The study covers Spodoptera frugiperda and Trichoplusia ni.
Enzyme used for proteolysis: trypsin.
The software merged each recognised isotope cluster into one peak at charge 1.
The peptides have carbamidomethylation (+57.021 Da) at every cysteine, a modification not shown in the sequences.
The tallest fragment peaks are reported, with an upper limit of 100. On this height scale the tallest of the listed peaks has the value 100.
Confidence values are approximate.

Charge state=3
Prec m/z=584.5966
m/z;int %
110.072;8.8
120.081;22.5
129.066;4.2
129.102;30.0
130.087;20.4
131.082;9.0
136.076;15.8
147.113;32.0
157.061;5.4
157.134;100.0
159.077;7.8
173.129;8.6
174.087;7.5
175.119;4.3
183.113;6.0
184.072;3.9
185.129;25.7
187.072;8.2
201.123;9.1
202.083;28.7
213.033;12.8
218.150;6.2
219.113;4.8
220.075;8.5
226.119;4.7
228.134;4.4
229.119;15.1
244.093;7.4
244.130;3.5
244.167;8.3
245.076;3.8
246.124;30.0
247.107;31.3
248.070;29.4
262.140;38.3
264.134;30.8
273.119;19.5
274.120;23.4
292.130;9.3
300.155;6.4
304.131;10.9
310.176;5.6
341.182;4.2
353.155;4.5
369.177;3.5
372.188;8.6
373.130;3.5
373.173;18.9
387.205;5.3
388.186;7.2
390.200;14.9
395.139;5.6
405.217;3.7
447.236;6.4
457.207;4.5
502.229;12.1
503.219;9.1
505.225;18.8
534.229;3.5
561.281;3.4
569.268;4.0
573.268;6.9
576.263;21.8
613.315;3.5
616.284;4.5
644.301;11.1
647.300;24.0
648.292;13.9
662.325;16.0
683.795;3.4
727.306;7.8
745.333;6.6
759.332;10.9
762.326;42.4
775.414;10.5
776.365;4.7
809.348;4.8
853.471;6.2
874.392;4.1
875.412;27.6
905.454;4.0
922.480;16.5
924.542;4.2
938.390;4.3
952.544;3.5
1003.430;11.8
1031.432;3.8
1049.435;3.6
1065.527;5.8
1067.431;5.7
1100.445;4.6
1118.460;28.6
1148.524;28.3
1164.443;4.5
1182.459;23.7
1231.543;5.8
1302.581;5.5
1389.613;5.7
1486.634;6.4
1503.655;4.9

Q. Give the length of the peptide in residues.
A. Its length is 15 residues.

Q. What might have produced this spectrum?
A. ALNSAIDEEM(+15.99)ERDDK (prob. 99%)

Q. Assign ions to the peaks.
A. 147.11 = y1, 262.14 = y2, 809.35 = y6, 938.39 = y7, 1067.43 = y8, 1182.46 = y9, 683.80 = y11++, 727.31 = y12++, 185.13 = b2, 129.10 = y1-H2O, 130.09 = y1-NH3, 244.13 = y2-H2O, 644.30 = y5-H2O, 874.39 = y7-CH4SO, 1003.43 = y8-CH4SO, 1118.46 = y9-CH4SO, 1164.44 = y9-H2O, 1231.54 = y10-CH4SO, 1302.58 = y11-CH4SO, 1389.61 = y12-CH4SO, 1503.66 = y13-CH4SO, 369.18 = b4-NH3, 157.13 = a2, 273.12 = internal NSA, 300.16 = internal AID

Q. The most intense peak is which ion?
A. The peak at m/z 157.134 is assigned to a2, which represents the first 2 residues (AL), charge 1+, minus CO.

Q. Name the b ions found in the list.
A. b2.